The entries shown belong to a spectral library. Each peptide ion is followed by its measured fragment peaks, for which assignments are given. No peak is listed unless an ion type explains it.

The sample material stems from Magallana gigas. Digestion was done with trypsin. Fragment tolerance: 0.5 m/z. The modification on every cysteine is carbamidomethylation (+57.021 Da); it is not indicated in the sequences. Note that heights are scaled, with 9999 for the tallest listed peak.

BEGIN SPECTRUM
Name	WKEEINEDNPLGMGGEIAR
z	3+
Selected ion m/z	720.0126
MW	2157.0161
m/z,Intensity,annotation
545.32,1535,y5
602.39,5141,y6
603.42,1482,y6 13C
628.44,1637,b10++
685.06,2710,b11++
686.48,991,b5
733.42,2245,y7
734.36,994,y7 13C
779.17,1889,b13++
790.45,9999,y8
791.45,3620,y8 13C
836.14,917,b15++
903.57,882,y9
957.31,978,b17++
1000.53,1263,y10
1158.48,1273,b9
END SPECTRUM
Estimated probability: 99%

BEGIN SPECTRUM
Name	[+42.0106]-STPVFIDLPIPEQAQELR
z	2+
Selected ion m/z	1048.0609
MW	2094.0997
m/z,Intensity,annotation
427.26,437,b4
574.29,630,b5
687.38,1429,b6
744.37,394,y6
784.36,1319,b7-H2O
802.44,1196,b7
834.83,1237,y14++
897.40,1367,b8-H2O
915.44,5380,b8
932.95,3015,y16++
970.45,9999,y8
971.44,637,y8 13C
983.59,886,y17++
1012.62,857,b9
1125.47,1968,b10
1180.58,9994,y10
1181.67,856,y10 13C
1293.69,2445,y11
1408.70,2578,y12
1521.83,770,y13
1669.01,514,y14
END SPECTRUM
Estimated probability: 99%

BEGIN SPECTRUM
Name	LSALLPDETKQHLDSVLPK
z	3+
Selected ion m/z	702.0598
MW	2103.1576
m/z,Intensity,annotation
367.37,396,b4-H2O
385.35,546,b4
498.39,612,b5
543.30,316,y5
595.39,3742,b6
596.34,263,b6 13C
635.59,1184,y17+++
692.62,1188,b7-H2O
804.21,9999,y14++
860.72,3042,y15++
917.33,1239,y16++
931.09,443,b17++
952.75,1058,y17++
996.27,517,y18++
END SPECTRUM
Estimated probability: 99%

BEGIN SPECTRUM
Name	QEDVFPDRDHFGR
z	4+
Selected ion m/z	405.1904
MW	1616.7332
m/z,Intensity,annotation
120.09,754,immonium F
241.17,244,b2-NH3
334.00,2763,y8+++
355.18,311,b3-H2O
379.27,242,y3
383.09,7348,y9+++
451.97,301,y7++
454.25,4851,y11+++ or b4-H2O
472.18,348,b4
473.06,151,b4 13C
500.39,9999,y8++
573.91,594,y9++
601.22,381,b5-H2O
602.26,141,b5-H2O 13C
END SPECTRUM
Estimated probability: 99%

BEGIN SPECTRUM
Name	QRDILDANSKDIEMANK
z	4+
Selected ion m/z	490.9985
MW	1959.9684
m/z,Intensity,annotation
313.87,1963,b5++
332.20,727,y3
371.47,1677,b6++
446.10,1209,y12+++ or y4-NH3
463.35,1744,y4
464.47,727,y4 13C
513.29,2479,b4
514.30,790,b4 13C
518.40,1069,y9++
575.45,4421,y10++
592.20,773,y5
610.97,3381,y11++
626.45,792,b5
627.44,424,b5 13C
629.04,1687,b11++
668.53,9999,y12++
685.51,1186,b12++
END SPECTRUM
Estimated probability: 99%

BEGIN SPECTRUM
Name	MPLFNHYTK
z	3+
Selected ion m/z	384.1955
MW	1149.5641
m/z,Intensity,annotation
461.94,912,y7++
510.48,9999,y8++
END SPECTRUM
Estimated probability: 98%